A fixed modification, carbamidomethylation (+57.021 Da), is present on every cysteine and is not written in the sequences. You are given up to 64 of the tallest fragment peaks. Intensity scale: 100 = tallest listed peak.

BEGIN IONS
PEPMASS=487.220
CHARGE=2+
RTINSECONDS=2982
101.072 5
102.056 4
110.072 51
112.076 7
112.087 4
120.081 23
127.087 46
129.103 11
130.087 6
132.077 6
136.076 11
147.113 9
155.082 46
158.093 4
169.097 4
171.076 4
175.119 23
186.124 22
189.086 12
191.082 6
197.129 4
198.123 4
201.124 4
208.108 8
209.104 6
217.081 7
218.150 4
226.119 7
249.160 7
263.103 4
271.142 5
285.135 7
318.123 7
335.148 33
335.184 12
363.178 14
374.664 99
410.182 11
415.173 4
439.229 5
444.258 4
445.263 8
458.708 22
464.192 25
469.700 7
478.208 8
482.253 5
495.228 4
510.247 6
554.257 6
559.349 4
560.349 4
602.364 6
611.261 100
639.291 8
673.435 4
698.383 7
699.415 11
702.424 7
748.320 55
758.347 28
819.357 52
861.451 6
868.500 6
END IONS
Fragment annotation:
  175.119 y1
  335.148 y2
  464.192 y3
  611.261 y4
  748.320 y5
  374.664 y5(2+)
  819.357 y6
  410.182 y6(2+)
  458.708 y7(2+)
  155.082 b2
  226.119 b3
  363.178 b4
  510.247 b5
  639.291 b6
  158.093 y1-NH3
  318.123 y2-NH3
  208.108 b3-H2O
  127.087 a2
  198.123 a3
  335.184 a4
  482.253 a5
  169.097 int PA
  209.104 int AH
  285.135 int HF
  102.056 imm. E
  110.072 imm. H
  112.087 imm. R-NH3
  120.081 imm. F
Best hit: GPAHFECR
P(correct): 99%
Mods: only the fixed ones
Formula: C41H60N14O12S
Calculated mass: 972.4236 Da
Precursor neutral mass: 972.425 Da
Cleavage: one end was not made by the enzyme

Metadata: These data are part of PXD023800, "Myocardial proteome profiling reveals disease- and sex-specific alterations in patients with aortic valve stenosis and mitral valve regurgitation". The biological material was derived from Homo sapiens. Conditions of this sample: run type: pooled QC; method: Q Exactive HF-X, label-free data-dependent acquisition, unfractionated. Digestion enzyme: trypsin. The fragmentation method was HCD.